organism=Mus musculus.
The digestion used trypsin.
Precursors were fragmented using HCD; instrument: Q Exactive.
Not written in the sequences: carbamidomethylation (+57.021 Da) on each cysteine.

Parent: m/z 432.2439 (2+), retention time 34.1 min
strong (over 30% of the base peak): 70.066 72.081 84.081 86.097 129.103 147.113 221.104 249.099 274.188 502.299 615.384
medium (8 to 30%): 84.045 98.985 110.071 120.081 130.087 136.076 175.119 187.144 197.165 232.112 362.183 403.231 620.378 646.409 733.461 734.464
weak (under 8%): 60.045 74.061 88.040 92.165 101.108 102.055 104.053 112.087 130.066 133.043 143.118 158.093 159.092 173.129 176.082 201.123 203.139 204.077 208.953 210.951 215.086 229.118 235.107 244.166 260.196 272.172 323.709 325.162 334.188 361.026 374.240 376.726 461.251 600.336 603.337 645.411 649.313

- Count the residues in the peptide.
  7 residues long.

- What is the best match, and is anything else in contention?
  #1 [Gln->pyro-Glu]-QHLVEVR - firm, 99%

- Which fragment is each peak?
  72.081 is Imm-V, 84.045 is a_1, 86.097 is Imm-L/I, 102.055 is Imm-E, 110.071 is Imm-H, 112.087 is Imm-R-NH3, 158.093 is y_1-NH3, 175.119 is y_1, 201.123 is int. VE-CO, 221.104 is a_2, 229.118 is int. VE, 249.099 is b_2, 274.188 is y_2, 334.188 is a_3, 362.183 is b_3, 376.726 is y_6++, 403.231 is y_3, 461.251 is b_4, 502.299 is y_4, 615.384 is y_5